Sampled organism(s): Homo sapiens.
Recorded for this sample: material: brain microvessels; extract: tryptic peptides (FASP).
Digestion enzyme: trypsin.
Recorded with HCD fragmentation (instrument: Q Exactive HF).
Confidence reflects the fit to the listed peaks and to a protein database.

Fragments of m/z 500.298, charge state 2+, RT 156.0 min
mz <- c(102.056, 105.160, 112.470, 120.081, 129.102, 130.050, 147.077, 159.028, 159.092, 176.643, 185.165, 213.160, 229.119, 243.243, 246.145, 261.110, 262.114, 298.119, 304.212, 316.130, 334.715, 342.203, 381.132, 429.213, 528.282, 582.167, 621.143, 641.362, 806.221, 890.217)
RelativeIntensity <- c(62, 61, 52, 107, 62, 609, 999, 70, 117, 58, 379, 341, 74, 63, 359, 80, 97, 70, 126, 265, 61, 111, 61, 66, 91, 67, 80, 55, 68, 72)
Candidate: LVEWIIVQ
How sure: very strong
PTMs: none | Chemical formula: C49H78N10O12 | Monoisotopic mass: 998.5801 Da | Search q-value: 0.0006 | Protein match: Transgelin (TAGLN, Q01995) | Residues: 30-37 | Protein's organism: Homo sapiens | Order taken from the database: L1-V2
Interpreted peaks:
y1: 147.077
y1-NH3: 130.050
a2: 185.165
y2: 246.145
b2: 213.160
internal-EW: 316.130
W immonium: 159.092
b3: 342.203
b4: 528.282
y2-NH3: 229.119
internal-EW-H2O: 298.119
internal-EWI: 429.213
E immonium: 102.056
b5: 641.362